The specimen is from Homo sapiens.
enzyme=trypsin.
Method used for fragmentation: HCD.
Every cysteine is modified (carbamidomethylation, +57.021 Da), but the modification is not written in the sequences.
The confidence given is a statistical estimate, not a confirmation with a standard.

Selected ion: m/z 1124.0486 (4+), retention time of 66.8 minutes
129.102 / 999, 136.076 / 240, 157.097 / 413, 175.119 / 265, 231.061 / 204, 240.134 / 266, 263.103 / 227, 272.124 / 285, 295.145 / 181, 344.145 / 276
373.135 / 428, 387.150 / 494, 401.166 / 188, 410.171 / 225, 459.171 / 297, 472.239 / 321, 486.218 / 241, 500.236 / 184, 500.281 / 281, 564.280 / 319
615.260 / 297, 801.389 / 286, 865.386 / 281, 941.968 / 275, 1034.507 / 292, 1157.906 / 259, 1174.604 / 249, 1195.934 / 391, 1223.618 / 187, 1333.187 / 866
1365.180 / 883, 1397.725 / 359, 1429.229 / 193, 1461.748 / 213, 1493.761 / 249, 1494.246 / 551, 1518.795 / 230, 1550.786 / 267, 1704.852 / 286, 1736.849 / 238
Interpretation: GVDDLDFFIGDEAIEKPTYATKWPIRHGIVEDWDLM[+15.9949]ER (fairly high)
Mods: oxidation on M36
Precursor error: -0.7 ppm
Share of listed intensity explained: 68%
Bonds covered: 12 of 37
Source protein: Actin-related protein 3 (ACTR3, P61158)
Position in protein: 54-91
Species: Homo sapiens
Stretches of unproven order: G1-V2, F7-I9, G10-E15, P17-K22, W23-D32, W33-D34, L35-E37
Peak identities: 129.102 -> a2; 136.076 -> imm(Y); 157.097 -> b2; 175.119 -> y1; 231.061 -> int DD; 263.103 -> int DF; 272.124 -> b3; 295.145 -> int FF; 344.145 -> int DDL; 373.135 -> int GDEA; 387.150 -> b4; 410.171 -> int DFF; 459.171 -> int DDLD; 472.239 -> a5; 500.236 -> b5; 500.281 -> y4-CH4SO; 564.280 -> y4; 615.260 -> b6; 801.389 -> y6-CH4SO; 865.386 -> y6; 1034.507 -> y16^2+; 1157.906 -> y29^3+; 1333.187 -> y22-CH4SO^2+; 1365.180 -> y22^2+; 1429.229 -> y23^2+